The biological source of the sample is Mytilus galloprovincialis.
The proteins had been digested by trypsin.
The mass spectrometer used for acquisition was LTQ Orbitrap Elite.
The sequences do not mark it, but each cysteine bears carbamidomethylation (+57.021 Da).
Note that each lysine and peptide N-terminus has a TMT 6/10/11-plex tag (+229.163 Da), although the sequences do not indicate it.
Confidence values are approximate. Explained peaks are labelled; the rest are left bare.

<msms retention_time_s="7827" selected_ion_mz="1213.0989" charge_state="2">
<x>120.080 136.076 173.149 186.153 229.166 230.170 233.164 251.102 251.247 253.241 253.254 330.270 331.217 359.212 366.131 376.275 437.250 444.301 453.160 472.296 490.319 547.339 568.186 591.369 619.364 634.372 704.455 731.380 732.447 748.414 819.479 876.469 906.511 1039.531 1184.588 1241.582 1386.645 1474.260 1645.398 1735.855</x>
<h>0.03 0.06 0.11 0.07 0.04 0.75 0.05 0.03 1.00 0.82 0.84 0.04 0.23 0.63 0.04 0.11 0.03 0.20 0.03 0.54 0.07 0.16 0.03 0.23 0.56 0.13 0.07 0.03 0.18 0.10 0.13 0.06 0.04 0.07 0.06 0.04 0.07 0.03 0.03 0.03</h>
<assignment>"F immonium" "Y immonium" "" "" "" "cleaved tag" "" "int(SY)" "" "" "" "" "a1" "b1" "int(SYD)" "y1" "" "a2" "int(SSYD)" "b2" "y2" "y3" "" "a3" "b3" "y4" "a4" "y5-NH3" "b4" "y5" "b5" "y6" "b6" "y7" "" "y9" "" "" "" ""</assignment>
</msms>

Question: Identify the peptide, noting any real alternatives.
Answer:
  ELFISSYDSDYQNSGNK - high

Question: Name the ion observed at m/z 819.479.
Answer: The signal at m/z 819.479 corresponds to b5, namely the first 5 residues (ELFIS), charge 1+.

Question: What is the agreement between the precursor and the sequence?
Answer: Since the calculated m/z is 1213.0998, the error works out to -0.8 ppm.